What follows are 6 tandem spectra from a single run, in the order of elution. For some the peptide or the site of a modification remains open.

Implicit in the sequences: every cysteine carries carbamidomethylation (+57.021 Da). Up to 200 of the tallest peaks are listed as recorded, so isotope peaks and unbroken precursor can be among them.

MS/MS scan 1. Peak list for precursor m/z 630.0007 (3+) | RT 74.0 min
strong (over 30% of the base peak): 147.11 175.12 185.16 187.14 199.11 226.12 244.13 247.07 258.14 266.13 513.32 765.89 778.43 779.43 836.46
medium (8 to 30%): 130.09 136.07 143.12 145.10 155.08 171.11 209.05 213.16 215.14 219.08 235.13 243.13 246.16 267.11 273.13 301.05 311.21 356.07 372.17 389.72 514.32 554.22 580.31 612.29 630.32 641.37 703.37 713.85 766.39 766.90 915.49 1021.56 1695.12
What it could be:
#1 AATILEEIMHHQPALGR with an M+1 precursor (0.99)
Modifications: none; Formula: C82H135N25O24S; Bond coverage: 8 of 16; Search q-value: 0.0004; Taxon: Nitrospira moscoviensis
What each peak is:
* 513.32 = y5
* 778.43 = y7
* 765.89 = y13++
* 175.12 = y1
* 244.13 = b3
* 226.12 = b3-H2O
* 779.43 = y7 isotope
* 766.39 = y13++ isotope
* 372.17 = int(LEE)
* 641.37 = y6
* 580.31 = y10++
* 915.49 = y8
* 514.32 = y5 isotope
* 389.72 = y7++

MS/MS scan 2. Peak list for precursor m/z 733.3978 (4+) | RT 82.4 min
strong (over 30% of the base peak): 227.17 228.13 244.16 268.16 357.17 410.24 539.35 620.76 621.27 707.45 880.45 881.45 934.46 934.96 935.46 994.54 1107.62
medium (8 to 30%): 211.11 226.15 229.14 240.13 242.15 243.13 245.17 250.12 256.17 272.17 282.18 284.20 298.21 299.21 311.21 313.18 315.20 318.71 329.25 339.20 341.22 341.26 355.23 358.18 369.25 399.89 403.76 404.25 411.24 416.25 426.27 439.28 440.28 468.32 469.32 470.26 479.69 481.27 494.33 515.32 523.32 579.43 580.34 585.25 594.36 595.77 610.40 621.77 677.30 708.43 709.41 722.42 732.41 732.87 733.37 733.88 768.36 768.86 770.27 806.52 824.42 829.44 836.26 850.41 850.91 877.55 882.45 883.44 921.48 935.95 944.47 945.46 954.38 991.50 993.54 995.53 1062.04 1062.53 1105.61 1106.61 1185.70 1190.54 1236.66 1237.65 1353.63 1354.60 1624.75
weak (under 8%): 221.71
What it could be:
#1 LLAAVAPAVAALPACGCHSALTNAIVTAPK with an M+2 precursor (0.99)
Modifications: only the fixed ones; Formula: C129H218N36O37S2; Bond coverage: 15 of 29; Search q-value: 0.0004; Taxon: Nitrospira moscoviensis
What each peak is:
* 244.16 = y2
* 934.46 = y18++
* 934.96 = y18++ isotope
* 227.17 = b2
* 935.46 = y18++ 2nd isotope
* 707.45 = b8
* 539.35 = b6
* 410.24 = int(PAVAA)
* 268.16 = int(VAP)
* 315.20 = y3
* 339.20 = int(AVAP)
* 416.25 = y4
* 242.15 = int(AAV)
* 806.52 = b9
* 226.15 = y2-H2O
* 355.23 = int(LAAV)
* 313.18 = int(AAVA)
* 515.32 = y5
* 298.21 = b3
* 523.32 = int(PAVAAL)
* 284.20 = int(AIV)
* 850.41 = y16++
* 369.25 = b4
* 411.24 = int(PAVAA) isotope
* 468.32 = b5
* 850.91 = y16++ isotope
* 877.55 = b10
* 1062.04 = y21++
* 240.13 = int(APA)
* 1185.70 = y12
* 341.22 = y7-H2O++
* 610.40 = y6-H2O
* 245.17 = y2 isotope
* 282.18 = int(ALP)
* 341.26 = a4
* 256.17 = int(LAA)

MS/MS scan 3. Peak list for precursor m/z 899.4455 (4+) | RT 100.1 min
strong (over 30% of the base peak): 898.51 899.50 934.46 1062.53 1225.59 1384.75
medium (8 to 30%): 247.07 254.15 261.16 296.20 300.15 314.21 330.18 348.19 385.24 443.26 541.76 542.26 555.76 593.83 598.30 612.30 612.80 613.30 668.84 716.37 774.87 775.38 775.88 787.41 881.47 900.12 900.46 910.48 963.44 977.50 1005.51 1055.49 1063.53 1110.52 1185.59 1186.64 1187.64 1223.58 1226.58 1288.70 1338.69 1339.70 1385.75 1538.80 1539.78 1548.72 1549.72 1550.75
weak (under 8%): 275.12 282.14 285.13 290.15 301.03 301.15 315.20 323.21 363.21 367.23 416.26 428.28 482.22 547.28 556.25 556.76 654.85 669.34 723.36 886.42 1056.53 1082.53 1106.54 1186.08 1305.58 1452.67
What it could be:
#1 DMESLIHHFIIFTQGFKPPKGETYCATEAPK with an M+2 precursor (0.60)
#2 other (0.40)
What each peak is:
* 1062.53 = b18-H2O++
* 300.15 = y6-NH3++
* 774.87 = y14++
* 1548.72 = y14
* 555.76 = b9++
* 775.38 = y14++ isotope
* 612.30 = b10++
* 1549.72 = y14 isotope
* 963.44 = b8
* 612.80 = b10++ isotope
* 1223.58 = b10
* 668.84 = b11++
* 314.21 = int(SLI)
* 775.88 = y14++ 2nd isotope
* 613.30 = b10++ 2nd isotope
* 247.07 = b2
* 1110.52 = b9
* 1185.59 = y21++
* 296.20 = int(SLI-H2O)
* 556.25 = b9++ isotope
* 1186.08 = y21++ isotope
* 315.20 = y3
* 669.34 = b11++ isotope
* 482.22 = b8++
* 556.76 = b9++ 2nd isotope
* 323.21 = int(KPP)

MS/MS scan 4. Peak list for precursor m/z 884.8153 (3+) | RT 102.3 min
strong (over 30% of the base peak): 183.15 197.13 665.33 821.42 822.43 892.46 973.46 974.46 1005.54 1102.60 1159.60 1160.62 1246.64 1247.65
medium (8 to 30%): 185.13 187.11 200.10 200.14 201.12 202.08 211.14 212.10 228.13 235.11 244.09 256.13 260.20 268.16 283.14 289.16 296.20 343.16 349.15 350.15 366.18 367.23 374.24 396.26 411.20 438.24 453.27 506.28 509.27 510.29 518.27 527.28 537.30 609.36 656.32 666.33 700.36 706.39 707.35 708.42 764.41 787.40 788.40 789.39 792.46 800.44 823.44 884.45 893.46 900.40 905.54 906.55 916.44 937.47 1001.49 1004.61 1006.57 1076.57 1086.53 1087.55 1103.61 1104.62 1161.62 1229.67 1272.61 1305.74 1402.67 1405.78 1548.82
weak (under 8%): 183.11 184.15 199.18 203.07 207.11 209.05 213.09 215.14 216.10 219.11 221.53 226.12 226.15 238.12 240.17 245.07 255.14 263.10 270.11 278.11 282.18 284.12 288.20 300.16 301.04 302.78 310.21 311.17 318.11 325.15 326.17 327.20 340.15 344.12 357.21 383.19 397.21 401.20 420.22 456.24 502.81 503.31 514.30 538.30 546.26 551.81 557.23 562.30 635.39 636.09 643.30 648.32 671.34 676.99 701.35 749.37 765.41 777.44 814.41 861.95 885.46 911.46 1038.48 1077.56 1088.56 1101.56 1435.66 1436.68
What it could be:
#1 KPGIPDLALVVSDVSGPIAGVFTQNR with an M+2 precursor (0.90)
Modifications: none; Formula: C119H196N32O36; Bond coverage: 16 of 25; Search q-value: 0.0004; Taxon: Nitrospira moscoviensis
What each peak is:
* 821.42 = y7
* 892.46 = y8
* 1159.60 = y11
* 1102.60 = y10
* 1246.64 = y12
* 822.43 = y7 isotope
* 1160.62 = y11 isotope
* 1005.54 = y9
* 1247.65 = y12 isotope
* 665.33 = y5
* 893.46 = y8 isotope
* 905.54 = b9
* 1004.61 = b10
* 396.26 = b4
* 1103.61 = y10 isotope
* 792.46 = b8
* 906.55 = b9 isotope
* 268.16 = int(PGI)
* 1161.62 = y11 2nd isotope
* 228.13 = int(AGV)
* 609.36 = int(PDLALV)
* 1305.74 = b13
* 764.41 = y6
* 823.44 = y7 2nd isotope
* 510.29 = int(PDLAL)
* 453.27 = b9++
* 289.16 = y2
* 518.27 = y4
* 666.33 = y5 isotope
* 1229.67 = b25-H2O++
* 765.41 = y6 isotope
* 502.81 = b10++
* 551.81 = y10++
* 326.17 = int(IPD)
* 383.19 = int(GIPD)
* 226.15 = b2
* 503.31 = b10++ isotope
* 401.20 = int(VVSD)
* 282.18 = int(PIA)
* 397.21 = int(PDLA)

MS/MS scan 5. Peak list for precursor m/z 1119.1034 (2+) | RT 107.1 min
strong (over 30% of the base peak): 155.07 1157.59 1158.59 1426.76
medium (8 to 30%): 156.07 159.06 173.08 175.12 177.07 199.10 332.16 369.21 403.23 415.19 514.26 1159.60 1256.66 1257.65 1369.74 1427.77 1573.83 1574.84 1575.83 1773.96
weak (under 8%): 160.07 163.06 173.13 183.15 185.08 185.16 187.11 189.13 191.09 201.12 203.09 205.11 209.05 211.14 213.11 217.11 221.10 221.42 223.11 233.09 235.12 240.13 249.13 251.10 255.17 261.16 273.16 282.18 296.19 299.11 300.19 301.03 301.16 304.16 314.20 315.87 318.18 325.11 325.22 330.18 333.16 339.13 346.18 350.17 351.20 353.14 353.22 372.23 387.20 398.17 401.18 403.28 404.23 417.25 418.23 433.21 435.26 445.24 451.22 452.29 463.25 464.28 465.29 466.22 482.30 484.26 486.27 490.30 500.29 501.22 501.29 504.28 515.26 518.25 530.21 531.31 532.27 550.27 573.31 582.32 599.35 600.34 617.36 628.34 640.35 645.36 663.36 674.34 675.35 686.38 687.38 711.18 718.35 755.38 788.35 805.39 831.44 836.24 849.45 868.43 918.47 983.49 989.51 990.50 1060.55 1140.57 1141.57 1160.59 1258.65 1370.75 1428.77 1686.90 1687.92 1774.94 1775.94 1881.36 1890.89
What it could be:
#1 YSVLSLFGLVPAALMGVDVER with an M+1 precursor (0.99)
Modifications: none; Formula: C103H166N24O29S; Bond coverage: 18 of 20; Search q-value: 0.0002; Taxon: Nitrospira moscoviensis
What each peak is:
* 1157.59 = y11
* 1158.59 = y11 isotope
* 1426.76 = y14
* 403.23 = y3
* 1256.66 = y12
* 1427.77 = y14 isotope
* 1573.83 = y15
* 1257.65 = y12 isotope
* 1574.84 = y15 isotope
* 1159.60 = y11 2nd isotope
* 332.16 = b3-H2O
* 175.12 = y1
* 1575.83 = y15 2nd isotope
* 1369.74 = y13
* 1773.96 = y17
* 282.18 = int(SVL-H2O)
* 1370.75 = y13 isotope
* 350.17 = b3
* 251.10 = b2
* 1428.77 = y14 2nd isotope
* 387.20 = int(AALM)
* 1686.90 = y16
* 1258.65 = y12 2nd isotope
* 233.09 = b2-H2O
* 404.23 = y3 isotope
* 532.27 = b5-H2O
* 1140.57 = y11-NH3
* 1687.92 = y16 isotope
* 300.19 = int(SVL)
* 674.34 = y6
* 201.12 = int(LS)
* 318.18 = int(LFG)
* 989.51 = y9
* 353.22 = int(PAAL)
* 805.39 = y7
* 304.16 = y2
* 918.47 = y8
* 518.25 = y4
* 187.11 = int(SV)
* 1060.55 = y10
* 645.36 = b6-H2O
* 173.13 = int(LS-CO)
* 1160.59 = y11 3rd isotope
* 240.13 = int(PAA)
* 849.45 = b8-H2O
* 333.16 = b3-H2O isotope
* 435.26 = a4
* 663.36 = b6
* 1141.57 = y11-NH3 isotope
* 417.25 = int(FGLV)
* 261.16 = int(LF)
* 990.50 = y9 isotope
* 463.25 = b4
* 675.35 = y6 isotope
* 501.22 = y4-NH3
* 445.24 = b4-H2O
* 788.35 = y7-NH3
* 223.11 = a2

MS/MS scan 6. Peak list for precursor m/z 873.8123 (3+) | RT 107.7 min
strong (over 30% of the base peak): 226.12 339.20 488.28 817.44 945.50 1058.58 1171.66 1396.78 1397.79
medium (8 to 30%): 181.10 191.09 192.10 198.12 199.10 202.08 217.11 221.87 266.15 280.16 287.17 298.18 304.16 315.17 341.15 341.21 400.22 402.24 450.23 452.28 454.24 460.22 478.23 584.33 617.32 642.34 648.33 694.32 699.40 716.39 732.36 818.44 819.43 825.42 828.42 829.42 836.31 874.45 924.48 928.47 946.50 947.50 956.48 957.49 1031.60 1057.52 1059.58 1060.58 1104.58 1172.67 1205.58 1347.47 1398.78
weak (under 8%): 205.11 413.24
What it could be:
#1 SGGLYLSFVPTVPQIIQTVEALER with an M+2 precursor (0.99)
Modifications: none; Formula: C120H193N29O36; Bond coverage: 14 of 23; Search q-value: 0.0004; Taxon: Nitrospira moscoviensis
What each peak is:
* 226.12 = int(PQ)
* 945.50 = y8
* 1058.58 = y9
* 1396.78 = y12
* 817.44 = y7
* 1397.79 = y12 isotope
* 339.20 = int(PQI)
* 1171.66 = y10
* 488.28 = y4
* 716.39 = y6
* 818.44 = y7 isotope
* 617.32 = y5
* 946.50 = y8 isotope
* 280.16 = int(VPT-H2O)
* 315.17 = b4
* 1398.78 = y12 2nd isotope
* 460.22 = b5-H2O
* 1172.67 = y10 isotope
* 287.17 = a4
* 452.28 = int(PQII)
* 1060.58 = y9 2nd isotope
* 298.18 = int(VPT)
* 1059.58 = y9 isotope
* 947.50 = y8 2nd isotope
* 478.23 = b5
* 198.12 = int(PQ-CO)
* 450.23 = a5
* 400.22 = y3-NH3
* 924.48 = b9
* 825.42 = b8
* 304.16 = y2
* 202.08 = b3
* 928.47 = y8-NH3
* 413.24 = int(VEAL)

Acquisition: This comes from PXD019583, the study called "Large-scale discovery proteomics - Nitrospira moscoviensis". The sample material stems from Nitrospira moscoviensis. Sample details: run type: fraction series; strain: M-1; genome: NZ_CP011801.1; material: cells; medium: NOB mineral salts medium with nitrite; setting: membrane bioreactor, steady state; extract: soluble protein fraction, high pH reversed-phase fractionated; fraction: high pH fraction 8. The proteins underwent trypsin digestion. Mass spectrometer: Q Exactive.